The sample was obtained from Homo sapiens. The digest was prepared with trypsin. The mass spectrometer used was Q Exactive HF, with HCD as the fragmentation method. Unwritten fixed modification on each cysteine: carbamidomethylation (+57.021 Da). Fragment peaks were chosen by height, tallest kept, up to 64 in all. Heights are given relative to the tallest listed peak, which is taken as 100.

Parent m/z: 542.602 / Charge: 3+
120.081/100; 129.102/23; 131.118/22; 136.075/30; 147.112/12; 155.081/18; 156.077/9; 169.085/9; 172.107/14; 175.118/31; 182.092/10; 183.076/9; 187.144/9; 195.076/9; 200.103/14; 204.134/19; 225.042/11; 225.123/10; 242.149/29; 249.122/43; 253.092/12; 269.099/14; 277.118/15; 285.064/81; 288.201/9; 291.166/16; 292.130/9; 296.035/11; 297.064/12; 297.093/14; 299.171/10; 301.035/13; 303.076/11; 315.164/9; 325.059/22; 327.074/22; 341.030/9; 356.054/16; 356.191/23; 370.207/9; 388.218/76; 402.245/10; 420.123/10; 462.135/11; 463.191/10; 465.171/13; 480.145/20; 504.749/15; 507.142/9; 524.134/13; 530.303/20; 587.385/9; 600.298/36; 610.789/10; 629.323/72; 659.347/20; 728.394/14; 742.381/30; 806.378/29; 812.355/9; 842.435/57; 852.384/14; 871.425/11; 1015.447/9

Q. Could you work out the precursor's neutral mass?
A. By the relation M = (m/z − 1.00728) × 3, M is 1624.784 Da.

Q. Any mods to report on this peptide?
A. None to report.

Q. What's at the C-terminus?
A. Lysine, K.

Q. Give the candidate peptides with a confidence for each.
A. QAVQALYHDPDPSGK
Probability: 99%

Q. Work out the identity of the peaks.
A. y1 = 147.112 | y2 = 204.134 | y3 = 291.166 | y4 = 388.218 | y6 = 600.298 | y8 = 852.384 | y9 = 1015.447 | b2 = 200.103 | b3 = 299.171 | y1-18 = 129.102 | y4-18 = 370.207 | b2-18 = 182.092 | b2-17 = 183.076 | b9-18(2+) = 504.749 | b11-18(2+) = 610.789 | a2 = 172.107 | int HDPD = 465.171 | imm. Y = 136.075